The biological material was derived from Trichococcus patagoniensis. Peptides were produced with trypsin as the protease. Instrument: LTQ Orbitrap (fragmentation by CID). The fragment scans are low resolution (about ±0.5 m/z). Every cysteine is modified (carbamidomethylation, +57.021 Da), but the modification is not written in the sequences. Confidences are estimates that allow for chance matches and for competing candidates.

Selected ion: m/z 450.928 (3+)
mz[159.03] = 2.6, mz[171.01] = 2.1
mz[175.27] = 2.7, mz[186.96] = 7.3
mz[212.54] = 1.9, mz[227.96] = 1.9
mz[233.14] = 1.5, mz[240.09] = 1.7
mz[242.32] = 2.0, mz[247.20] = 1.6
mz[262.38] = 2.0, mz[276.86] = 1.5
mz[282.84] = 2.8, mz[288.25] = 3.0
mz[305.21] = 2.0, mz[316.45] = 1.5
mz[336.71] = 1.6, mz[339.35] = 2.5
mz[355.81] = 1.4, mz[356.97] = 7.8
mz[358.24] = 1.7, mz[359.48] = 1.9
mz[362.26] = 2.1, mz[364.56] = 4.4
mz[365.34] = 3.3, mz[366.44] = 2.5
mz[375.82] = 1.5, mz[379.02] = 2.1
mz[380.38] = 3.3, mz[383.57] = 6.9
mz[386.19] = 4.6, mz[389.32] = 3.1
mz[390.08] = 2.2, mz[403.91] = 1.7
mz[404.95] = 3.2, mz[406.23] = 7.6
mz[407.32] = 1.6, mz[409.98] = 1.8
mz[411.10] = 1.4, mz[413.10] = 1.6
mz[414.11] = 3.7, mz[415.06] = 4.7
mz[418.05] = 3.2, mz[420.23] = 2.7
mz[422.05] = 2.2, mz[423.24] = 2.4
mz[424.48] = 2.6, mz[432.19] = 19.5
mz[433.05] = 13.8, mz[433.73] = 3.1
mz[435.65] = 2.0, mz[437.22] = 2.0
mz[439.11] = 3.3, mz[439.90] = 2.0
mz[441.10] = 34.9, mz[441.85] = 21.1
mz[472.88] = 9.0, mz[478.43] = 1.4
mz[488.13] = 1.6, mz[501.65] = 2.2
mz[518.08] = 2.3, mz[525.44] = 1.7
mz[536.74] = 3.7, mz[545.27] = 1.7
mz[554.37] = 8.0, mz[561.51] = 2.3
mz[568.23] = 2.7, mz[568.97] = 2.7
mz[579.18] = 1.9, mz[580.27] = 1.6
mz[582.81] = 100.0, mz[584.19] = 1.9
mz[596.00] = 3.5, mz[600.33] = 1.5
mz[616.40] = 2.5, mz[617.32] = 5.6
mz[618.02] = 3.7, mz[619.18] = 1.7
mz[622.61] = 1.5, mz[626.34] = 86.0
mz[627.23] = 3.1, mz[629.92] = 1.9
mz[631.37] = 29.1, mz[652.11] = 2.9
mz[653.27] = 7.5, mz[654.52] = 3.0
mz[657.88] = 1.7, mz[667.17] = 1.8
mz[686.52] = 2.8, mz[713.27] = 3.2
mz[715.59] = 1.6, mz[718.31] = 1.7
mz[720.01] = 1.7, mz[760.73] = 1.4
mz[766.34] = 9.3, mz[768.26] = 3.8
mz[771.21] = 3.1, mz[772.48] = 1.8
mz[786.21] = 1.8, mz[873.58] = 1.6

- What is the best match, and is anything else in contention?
  VSGYALELAKATK (99%)

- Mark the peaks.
  631.37 -> y6; 472.88 -> y9^2; 554.37 -> y10^2; 582.81 -> y11^2; 626.34 -> y12^2; 186.96 -> b2

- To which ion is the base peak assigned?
  m/z 582.81 corresponds to y11^2, i.e. the last 11 residues (GYALELAKATK), charge 2+.

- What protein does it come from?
  Formate acetyltransferase (C8U37_10680, A0A2T5IM95), residues 729 to 741.